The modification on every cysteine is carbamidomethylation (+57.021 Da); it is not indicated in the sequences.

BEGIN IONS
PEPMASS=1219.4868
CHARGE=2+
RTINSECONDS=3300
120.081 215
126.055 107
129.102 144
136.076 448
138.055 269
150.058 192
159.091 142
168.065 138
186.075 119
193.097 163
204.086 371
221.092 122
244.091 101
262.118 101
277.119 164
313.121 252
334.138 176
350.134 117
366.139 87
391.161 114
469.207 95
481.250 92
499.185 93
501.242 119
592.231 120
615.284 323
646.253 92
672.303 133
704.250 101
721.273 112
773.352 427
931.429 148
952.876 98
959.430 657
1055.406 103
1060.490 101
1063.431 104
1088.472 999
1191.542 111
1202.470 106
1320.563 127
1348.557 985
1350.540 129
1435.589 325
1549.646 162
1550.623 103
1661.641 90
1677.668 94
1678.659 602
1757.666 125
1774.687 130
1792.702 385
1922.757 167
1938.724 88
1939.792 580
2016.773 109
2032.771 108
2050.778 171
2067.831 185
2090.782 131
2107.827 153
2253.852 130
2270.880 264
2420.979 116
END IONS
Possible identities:
- TRDQNGTWEMESNENFEGYM, probability 99%
Modifications: none | Theoretical neutral mass: 2436.9587 Da | Mass error: +0.1 ppm | Matched intensity: 70% | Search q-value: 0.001 | Protein: Retinol-binding protein 2 (RBP2, P50120) | Order taken from the database: T1-Q4, M10-E11, E17-G18
Ion assignments:
  120.081 immonium F
  136.076 immonium Y
  150.058 y1
  159.091 immonium W
  193.097 internal-GY-CO
  221.092 internal-GY
  244.091 internal-DQ
  262.118 internal-NF
  277.119 internal-FE
  313.121 y2
  334.138 internal-FEG
  350.134 internal-EGY
  391.161 internal-ENF
  499.185 y4
  501.242 b4
  615.284 b5
  646.253 y5
  672.303 b6
  773.352 b7
  959.430 b8
  1063.431 b18^2
  1088.472 b9
  1320.563 a11
  1348.557 b11
  1435.589 b12
  1549.646 b13
  1661.641 b14-NH3
  1678.659 b14
  1774.687 b15-H2O
  1792.702 b15
  1922.757 b16-NH3
  1939.792 b16
  2107.827 b18-H2O
  2270.880 b19-H2O

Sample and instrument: Species of origin: Homo sapiens. Recorded for this sample: material: jejunum biopsy tissue; extract: peptides, guanidine HCl homogenate, acetonitrile precipitation, HLB solid phase extraction, reduced and alkylated. Prep note: protease digestion skipped. The peptides were measured on Q Exactive.